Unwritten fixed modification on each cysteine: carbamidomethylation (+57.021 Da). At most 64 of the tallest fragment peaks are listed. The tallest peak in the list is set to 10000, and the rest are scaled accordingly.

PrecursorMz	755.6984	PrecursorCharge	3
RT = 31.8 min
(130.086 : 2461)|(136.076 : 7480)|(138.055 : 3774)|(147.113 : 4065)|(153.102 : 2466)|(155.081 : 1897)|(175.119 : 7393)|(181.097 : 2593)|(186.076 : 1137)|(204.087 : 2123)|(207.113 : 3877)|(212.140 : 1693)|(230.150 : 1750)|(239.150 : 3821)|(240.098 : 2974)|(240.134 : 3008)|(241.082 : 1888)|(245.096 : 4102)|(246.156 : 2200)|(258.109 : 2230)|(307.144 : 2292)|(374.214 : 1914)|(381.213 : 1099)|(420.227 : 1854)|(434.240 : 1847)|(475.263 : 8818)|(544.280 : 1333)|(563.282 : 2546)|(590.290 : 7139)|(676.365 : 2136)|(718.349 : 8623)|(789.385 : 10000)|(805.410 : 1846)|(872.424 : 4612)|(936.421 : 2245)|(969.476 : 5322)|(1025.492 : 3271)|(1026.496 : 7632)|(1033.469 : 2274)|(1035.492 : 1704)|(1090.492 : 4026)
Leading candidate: AYKAELEEQLGPM(+15.99)AQDTQAR (secure)
Modifications: oxidation on M13; Elemental formula: C95H153N27O35S; Mass error: -0.4 ppm; Explained intensity: 71%; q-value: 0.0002; Species: Equus caballus; Precursor neutral mass: 2264.073 Da; Residues whose order the peaks leave open: A1-A4, E8-L10
Labelled peaks: 175.12 [y1]; 246.16 [y2]; 374.21 [y3]; 475.26 [y4]; 590.29 [y5]; 718.35 [y6]; 789.39 [y7]; 936.42 [y8]; 1033.47 [y9]; 1090.49 [y10]; 434.24 [b4]; 563.28 [b5]; 676.37 [b6]; 805.41 [b7]; 872.42 [y8-CH4SO]; 969.48 [y9-CH4SO]; 1026.50 [y10-CH4SO]; 207.11 [a2]; 155.08 [internal GP]; 240.10 [internal EQ-H2O]; 245.10 [internal PM(+15.99)]; 258.11 [internal EQ]; 136.08 [Y immonium]

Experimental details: The sample comes from Equus caballus. The sample: material: synovial fluid; health: osteochondrosis; extract: ProteoMiner low-abundance protein enrichment, on-bead tryptic digest. Proteolytic enzyme: trypsin. Instrument of acquisition: Q Exactive.